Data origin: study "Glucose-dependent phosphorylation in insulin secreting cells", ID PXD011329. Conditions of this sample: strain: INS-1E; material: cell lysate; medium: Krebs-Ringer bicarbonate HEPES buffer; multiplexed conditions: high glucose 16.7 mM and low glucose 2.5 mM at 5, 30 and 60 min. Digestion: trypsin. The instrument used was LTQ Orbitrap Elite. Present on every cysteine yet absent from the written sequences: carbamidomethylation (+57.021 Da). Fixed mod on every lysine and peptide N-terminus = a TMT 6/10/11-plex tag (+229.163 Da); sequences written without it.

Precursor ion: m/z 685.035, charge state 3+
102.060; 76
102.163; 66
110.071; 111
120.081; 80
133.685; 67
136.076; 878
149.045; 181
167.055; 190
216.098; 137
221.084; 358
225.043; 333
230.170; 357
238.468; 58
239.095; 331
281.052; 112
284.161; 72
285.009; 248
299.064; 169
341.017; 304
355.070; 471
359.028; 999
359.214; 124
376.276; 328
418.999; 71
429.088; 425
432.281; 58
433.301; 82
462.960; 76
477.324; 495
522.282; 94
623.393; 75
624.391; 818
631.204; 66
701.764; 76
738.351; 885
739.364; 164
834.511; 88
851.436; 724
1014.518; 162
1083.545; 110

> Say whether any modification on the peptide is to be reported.
No modification to report.

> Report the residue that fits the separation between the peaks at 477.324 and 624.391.
The peaks are 147.067 apart, matching phenylalanine (F) with residue mass 147.068.

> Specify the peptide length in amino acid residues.
13 residues.

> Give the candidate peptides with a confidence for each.
EYTDIYSTNIFTK
Certainty: almost certain

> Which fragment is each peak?
- 120.08: immonium F
- 136.08: immonium Y
- 216.10: int. TN
- 230.17: intact tag
- 359.21: b1
- 376.28: y1
- 477.32: y2
- 522.28: b2
- 624.39: y3
- 738.35: b4
- 851.44: b5

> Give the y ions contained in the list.
y1, y2 and y3.

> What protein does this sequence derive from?
Arylsulfatase B (Arsb, P50430), residues 200 to 212.

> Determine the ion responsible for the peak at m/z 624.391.
Peak m/z 624.391 -> y3: the last 3 residues (FTK), charge 1+.